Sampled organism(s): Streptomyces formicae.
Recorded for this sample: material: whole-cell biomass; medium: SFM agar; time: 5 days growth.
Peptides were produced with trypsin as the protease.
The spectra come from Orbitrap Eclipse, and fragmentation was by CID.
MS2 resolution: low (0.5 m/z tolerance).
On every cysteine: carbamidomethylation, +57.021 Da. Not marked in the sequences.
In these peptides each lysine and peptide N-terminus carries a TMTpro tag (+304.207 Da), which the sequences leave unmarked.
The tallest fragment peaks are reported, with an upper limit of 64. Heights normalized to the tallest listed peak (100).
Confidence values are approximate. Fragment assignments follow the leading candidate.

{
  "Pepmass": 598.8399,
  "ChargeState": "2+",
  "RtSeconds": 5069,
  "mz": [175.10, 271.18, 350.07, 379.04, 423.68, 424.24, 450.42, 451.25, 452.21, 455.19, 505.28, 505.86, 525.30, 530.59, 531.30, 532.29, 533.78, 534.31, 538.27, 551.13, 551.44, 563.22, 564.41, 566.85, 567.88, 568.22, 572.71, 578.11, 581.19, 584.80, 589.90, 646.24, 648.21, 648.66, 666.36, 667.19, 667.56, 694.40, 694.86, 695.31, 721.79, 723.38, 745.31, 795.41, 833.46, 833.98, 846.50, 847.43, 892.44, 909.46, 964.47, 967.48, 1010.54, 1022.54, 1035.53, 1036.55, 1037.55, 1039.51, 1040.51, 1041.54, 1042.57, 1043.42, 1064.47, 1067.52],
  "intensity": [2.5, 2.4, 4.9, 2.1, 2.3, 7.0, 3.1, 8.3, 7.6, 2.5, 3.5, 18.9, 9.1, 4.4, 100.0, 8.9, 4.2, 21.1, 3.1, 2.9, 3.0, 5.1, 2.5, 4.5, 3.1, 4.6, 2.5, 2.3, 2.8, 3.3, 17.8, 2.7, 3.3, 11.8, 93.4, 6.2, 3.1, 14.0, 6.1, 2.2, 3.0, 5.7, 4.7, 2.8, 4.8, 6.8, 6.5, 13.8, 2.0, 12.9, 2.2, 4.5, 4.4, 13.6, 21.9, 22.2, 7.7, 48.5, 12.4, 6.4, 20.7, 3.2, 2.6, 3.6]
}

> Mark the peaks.
y1 +R	175.10
y4 +GWL	531.30
y5 +D	646.24
y6 +V	745.31
b2 +FV	551.44
b3 +D	666.36
b4 +G	723.38
b5 +W	909.46
b6 +L	1022.54
y2-NH3	271.18
b2-NH3	534.31
b5-NH3	892.44
a1	424.24
precursor-H2O^2	589.90
y4 M+1	532.29
b3 M+1	667.19

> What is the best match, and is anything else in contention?
1. FVDGWLR [99%]

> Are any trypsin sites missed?
It has none.

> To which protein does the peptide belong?
Long-chain-fatty-acid--CoA ligase (KY5_6714, A0A291QJH5), residues 342 to 348.

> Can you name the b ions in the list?
b2, b3, b4, b5 and b6.